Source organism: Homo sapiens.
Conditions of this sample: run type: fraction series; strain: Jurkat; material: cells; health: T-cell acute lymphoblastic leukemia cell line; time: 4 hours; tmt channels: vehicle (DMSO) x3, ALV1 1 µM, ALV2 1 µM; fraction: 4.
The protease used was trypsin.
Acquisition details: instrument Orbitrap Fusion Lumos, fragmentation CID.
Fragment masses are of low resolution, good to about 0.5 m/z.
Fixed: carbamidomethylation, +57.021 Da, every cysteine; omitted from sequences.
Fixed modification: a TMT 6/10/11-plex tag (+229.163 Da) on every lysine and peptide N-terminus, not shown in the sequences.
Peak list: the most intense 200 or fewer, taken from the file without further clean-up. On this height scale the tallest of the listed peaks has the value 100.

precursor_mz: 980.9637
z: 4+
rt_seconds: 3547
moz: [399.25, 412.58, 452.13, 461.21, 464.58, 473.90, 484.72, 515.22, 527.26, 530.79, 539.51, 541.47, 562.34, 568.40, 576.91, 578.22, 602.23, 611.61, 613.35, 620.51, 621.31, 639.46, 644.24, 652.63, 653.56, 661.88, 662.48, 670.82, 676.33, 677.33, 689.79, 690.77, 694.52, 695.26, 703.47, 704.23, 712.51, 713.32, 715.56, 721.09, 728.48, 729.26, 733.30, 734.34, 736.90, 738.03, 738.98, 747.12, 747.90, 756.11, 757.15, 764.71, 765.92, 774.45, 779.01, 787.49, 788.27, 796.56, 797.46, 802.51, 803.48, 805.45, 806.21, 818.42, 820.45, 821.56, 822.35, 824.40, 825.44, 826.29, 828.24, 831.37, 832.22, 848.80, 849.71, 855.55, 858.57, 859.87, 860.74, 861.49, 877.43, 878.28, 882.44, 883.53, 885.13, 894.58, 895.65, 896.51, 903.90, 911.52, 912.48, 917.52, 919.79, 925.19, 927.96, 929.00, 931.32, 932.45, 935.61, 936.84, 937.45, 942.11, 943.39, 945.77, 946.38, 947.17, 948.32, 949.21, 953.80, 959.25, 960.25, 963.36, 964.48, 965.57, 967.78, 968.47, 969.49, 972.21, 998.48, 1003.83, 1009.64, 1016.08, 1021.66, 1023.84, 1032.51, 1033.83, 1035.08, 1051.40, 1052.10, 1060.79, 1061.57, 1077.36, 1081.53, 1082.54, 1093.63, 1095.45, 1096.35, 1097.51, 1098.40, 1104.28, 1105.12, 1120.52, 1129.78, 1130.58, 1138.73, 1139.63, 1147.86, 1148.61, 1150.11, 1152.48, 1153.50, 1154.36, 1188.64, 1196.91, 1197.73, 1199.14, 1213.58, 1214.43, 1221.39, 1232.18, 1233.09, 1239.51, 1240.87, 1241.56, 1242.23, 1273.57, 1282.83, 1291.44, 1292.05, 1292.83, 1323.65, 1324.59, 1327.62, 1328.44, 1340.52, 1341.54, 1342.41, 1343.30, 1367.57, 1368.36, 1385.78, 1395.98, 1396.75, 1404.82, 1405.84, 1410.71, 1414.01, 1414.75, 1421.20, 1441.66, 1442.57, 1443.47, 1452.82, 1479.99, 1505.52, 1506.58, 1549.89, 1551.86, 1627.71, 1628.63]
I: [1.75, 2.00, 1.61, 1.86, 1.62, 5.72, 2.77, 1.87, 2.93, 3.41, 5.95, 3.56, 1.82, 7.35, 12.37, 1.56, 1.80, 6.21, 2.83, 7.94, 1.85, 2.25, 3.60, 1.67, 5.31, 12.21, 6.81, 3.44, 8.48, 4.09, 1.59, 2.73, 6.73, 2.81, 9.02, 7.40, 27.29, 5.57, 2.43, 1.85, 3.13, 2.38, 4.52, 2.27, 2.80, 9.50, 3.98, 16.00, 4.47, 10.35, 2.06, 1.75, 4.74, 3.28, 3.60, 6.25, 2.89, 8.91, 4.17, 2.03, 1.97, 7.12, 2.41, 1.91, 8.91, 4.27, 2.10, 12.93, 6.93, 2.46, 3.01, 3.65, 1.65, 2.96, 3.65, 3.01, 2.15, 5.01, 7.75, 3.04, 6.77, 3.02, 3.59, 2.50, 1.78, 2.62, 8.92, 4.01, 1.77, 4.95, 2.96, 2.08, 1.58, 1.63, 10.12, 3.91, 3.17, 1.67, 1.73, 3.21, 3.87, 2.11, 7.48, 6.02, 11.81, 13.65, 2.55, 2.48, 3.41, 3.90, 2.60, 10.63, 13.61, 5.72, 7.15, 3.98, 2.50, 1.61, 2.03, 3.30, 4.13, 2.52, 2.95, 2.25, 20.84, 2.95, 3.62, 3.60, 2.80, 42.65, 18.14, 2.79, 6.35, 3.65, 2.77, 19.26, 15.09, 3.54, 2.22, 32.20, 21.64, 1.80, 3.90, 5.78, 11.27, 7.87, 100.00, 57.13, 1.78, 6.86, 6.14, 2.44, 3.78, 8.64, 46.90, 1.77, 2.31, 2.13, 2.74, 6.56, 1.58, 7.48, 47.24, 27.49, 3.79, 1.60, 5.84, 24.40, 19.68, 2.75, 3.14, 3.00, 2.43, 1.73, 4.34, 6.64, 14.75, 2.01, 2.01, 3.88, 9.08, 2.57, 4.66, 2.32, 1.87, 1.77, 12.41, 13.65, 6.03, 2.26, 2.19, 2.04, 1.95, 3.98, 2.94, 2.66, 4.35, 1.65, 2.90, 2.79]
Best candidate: ACTNGSGSMGSTTSVSSGTATAATHAAADLGSPSLQHSR
Reliability: 0.99
Competing matches: n/a
Calculated monoisotopic mass: 3919.8228 Da | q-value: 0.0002 | Taxon: Homo sapiens | Precursor neutral mass: 3919.826 Da | Residues whose order the peaks leave open: A1-N4, S14-V15, T19-T21, A22-A26, A27-D29, P33-L35, Q36-R39
Peak labels:
y(4) 527.26
y(7) 824.40
y(8) 911.52
y(9) 968.47
y(10) 1081.53
y(18)++ 895.65
y(21)++ 1032.51
y(22)++ 1060.79
y(23)++ 1104.28
y(24)++ 1147.86
y(26)++ 1240.87
y(27)++ 1291.44
y(30)++ 1414.01
b(4) 676.33
b(5) 733.30
b(6) 820.45
b(7) 877.43
b(8) 964.48
b(9) 1095.45
b(10) 1152.48
b(10)++ 576.91
b(11) 1239.51
b(12) 1340.52
b(13) 1441.66
b(15) 1627.71
b(26)++ 1292.05
y(24)-H2O++ 1138.73
b(8)-H2O or y(19)++ 946.38
y(25)++ or y(11) 1196.91
b(4) M+1 677.33
b(5) M+1 734.34
b(6) M+1 821.56
y(7) M+1 825.44
b(7) M+1 878.28
y(8) M+1 912.48
b(8) M+1 965.57
y(9) M+1 969.49
y(10) M+1 1082.54
b(9) M+1 1096.35
b(10) M+1 1153.50
b(13) M+1 1442.57
b(15) M+1 1628.63